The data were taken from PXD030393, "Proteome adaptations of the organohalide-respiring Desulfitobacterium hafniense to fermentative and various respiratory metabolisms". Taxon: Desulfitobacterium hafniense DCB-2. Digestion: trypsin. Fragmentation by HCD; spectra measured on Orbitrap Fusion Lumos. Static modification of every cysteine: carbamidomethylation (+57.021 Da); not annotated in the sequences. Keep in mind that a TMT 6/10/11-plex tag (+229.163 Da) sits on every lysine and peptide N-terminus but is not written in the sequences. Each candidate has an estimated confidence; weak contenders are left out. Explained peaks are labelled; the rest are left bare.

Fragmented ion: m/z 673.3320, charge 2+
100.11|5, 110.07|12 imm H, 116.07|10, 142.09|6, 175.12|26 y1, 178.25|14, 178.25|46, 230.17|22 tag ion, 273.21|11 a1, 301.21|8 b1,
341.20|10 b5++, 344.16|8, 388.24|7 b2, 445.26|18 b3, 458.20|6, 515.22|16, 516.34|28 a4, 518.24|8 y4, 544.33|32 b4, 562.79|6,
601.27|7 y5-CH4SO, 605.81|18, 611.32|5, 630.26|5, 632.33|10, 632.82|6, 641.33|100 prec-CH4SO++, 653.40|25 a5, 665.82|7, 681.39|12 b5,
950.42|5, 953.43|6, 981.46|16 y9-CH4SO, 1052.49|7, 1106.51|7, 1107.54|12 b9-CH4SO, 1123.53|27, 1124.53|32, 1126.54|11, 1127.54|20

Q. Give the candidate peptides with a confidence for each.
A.
* ASGVHM(ox)NNDR, 99%

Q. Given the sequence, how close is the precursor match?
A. From the calculated m/z, 673.3276, an error of +6.5 ppm follows.

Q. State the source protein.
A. ABC transporter related (Dhaf_2830, B8FXD5), residues 251 to 260.

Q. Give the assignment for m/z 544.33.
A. The ion at m/z 544.33 is b4, corresponding to the first 4 residues (ASGV), charge 1+.